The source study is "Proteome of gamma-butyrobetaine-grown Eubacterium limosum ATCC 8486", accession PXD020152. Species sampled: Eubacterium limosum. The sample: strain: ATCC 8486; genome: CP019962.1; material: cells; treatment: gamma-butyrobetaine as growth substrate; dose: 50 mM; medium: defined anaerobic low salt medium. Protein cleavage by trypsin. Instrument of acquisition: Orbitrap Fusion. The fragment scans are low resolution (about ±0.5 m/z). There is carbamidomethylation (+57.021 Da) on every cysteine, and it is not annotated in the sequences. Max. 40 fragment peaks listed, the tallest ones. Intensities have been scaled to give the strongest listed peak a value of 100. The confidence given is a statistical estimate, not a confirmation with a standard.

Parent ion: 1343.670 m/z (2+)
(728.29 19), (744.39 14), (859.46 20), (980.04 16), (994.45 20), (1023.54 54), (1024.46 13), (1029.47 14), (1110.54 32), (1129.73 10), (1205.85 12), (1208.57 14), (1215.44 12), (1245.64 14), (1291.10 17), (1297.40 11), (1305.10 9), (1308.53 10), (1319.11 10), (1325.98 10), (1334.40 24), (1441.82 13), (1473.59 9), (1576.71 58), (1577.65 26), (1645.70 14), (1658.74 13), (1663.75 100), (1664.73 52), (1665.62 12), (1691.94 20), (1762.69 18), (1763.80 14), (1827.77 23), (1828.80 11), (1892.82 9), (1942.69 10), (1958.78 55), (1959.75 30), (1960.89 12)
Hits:
1. IWELADPVVSPAYTDGLN[Deamidated]GTPNEVK, probability 0.90
Modifications: deamidation on N18
Chemical formula: C121H184N28O41
Theoretical neutral mass: 2685.3174 Da
Explained intensity: 72%
Fragment matches:
744.39: y7
859.46: y8
1029.47: y10
1245.64: y12
1576.71: y15
1663.75: y16
1762.69: y17
1958.78: y19
980.04: y19^2+
1129.73: y22^2+
728.29: b6
1023.54: b9
1110.54: b10
1441.82: b13
1827.77: b17
1645.70: y16-H2O
1024.46: b9 iso1
1577.65: y15 iso1
1664.73: y16 iso1
1763.80: y17 iso1
1828.80: b17 iso1
1959.75: y19 iso1